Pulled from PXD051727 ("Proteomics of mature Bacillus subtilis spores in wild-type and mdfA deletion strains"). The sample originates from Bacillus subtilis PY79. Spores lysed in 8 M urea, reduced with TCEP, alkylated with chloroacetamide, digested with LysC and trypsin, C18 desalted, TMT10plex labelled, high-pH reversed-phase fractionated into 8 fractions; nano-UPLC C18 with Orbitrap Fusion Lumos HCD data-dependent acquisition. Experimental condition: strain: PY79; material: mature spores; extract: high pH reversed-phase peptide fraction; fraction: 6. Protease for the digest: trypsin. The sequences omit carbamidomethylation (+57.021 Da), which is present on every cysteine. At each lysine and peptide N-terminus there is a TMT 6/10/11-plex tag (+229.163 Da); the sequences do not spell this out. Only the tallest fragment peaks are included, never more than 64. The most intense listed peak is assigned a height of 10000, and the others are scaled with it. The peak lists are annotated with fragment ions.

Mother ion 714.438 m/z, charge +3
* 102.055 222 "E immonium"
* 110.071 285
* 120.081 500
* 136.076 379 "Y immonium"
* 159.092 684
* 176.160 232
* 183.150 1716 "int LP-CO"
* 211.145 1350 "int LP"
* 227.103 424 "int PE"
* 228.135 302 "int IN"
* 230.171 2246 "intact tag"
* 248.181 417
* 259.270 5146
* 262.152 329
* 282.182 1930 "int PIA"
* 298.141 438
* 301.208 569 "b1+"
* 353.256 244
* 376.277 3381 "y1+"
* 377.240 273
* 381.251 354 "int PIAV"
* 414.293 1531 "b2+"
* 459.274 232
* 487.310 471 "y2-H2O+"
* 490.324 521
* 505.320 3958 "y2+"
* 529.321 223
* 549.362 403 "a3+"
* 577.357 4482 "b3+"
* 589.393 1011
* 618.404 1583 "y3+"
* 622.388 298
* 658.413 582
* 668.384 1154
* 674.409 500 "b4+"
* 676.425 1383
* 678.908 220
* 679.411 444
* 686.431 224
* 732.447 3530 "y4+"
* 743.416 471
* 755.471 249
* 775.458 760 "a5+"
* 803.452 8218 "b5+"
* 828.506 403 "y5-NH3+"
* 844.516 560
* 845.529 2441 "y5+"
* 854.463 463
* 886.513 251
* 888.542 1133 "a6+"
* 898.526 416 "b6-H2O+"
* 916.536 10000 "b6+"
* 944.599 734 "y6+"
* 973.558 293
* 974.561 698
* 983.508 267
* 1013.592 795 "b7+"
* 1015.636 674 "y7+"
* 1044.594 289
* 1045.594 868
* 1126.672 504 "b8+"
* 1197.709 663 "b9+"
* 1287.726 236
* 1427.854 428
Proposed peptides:
1. ALYPELPIAVINLEK: near certain
Modifications: only the fixed ones | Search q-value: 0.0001 | From protein: Uncharacterized glycosyltransferase YwdF (ywdF, P39614) | Location: 48-62 | Organism: Bacillus subtilis | Residues whose order the peaks leave open: none